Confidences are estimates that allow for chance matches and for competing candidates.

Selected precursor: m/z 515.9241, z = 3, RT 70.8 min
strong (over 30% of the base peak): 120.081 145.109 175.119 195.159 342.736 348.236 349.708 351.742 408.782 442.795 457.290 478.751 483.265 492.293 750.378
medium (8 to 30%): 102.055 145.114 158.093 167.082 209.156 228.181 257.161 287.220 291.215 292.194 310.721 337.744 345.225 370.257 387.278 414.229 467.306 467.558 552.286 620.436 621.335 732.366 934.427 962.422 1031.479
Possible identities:
1. (+144.10)-K(+144.10)PS(+79.97)DEEFAVR - 99%
Calculated monoisotopic mass: 1544.7480 Da; Precursor error: +1.6 ppm; Share of listed intensity explained: 53%; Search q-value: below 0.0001; Protein: Rho guanine nucleotide exchange factor 7 (Arhgef7, Q9ES28); Species: Mus musculus; Order not fixed by the main ion series: P2-D4, A8-V9
Peak labels: immonium E at 102.055, immonium F at 120.081, tag ion at 145.109, y1-NH3 at 158.093, y1 at 175.119, b1^2 at 209.156, y2-NH3 at 257.161, b3-H3PO4^2 at 292.194, y3 at 345.225, b4-H3PO4^2 at 349.708, b5-H3PO4^2 at 414.229, b6-H3PO4^2 at 478.751, precursor-H3PO4^3 at 483.265, y4 at 492.293, b7-H3PO4^2 at 552.286, y5 at 621.335, y6-H2O at 732.366, y6 at 750.378, y8-H3PO4 at 934.427, y9-H3PO4 at 1031.479

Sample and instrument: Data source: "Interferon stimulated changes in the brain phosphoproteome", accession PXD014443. organism=Mus musculus. Sample conditions: material: primary astrocytes; extract: singly phosphorylated peptides; fraction: 2. Peptides were generated by digestion with trypsin. Tandem mass spectra were obtained on Q Exactive.